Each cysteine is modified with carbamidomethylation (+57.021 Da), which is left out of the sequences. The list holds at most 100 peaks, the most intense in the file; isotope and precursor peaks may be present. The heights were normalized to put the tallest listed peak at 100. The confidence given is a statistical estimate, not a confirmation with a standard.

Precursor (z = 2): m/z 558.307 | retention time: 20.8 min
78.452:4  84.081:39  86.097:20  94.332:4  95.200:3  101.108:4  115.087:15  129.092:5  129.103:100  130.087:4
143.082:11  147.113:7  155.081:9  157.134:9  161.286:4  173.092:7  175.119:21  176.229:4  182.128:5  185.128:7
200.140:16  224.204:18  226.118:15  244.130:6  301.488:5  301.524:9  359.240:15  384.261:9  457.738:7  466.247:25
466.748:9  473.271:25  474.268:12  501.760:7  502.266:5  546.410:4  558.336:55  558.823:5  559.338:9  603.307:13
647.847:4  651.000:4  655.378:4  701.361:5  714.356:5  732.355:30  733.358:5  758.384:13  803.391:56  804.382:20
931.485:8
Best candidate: LAKAEEDIAR
Confidence in the match: confident, 99%
PTMs: none
Bonds covered: 8 of 9
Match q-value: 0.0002
From protein: Valine--tRNA ligase (valS, A0ABY6I816)
Location: 853-862
Organism: Streptomyces peucetius
Neutral mass: 1114.599 Da
Annotation: y7 803.391 | imm(K-NH3) 84.081 | y6 732.355 | y8 2+ 466.247 | y1 175.119 | imm(L/I) 86.097 | y3 359.240 | y5 603.307 | y4 474.268 | b4 384.261 | y8 2+ iso1 466.748 | a2 157.134 | y8 931.485 | y8-NH3 2+ 457.738 | b2 185.128 | y9 2+ 501.760 | y9 2+ iso1 502.266 | y6 iso1 733.358 | imm(K) 101.108

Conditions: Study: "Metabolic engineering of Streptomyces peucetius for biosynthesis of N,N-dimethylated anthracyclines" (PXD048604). The analysed material came from Streptomyces peucetius subsp. caesius. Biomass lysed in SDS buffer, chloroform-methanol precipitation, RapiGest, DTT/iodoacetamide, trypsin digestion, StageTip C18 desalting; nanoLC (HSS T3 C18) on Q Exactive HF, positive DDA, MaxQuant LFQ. enzyme=trypsin. Spectra were recorded on Q Exactive HF using HCD fragmentation.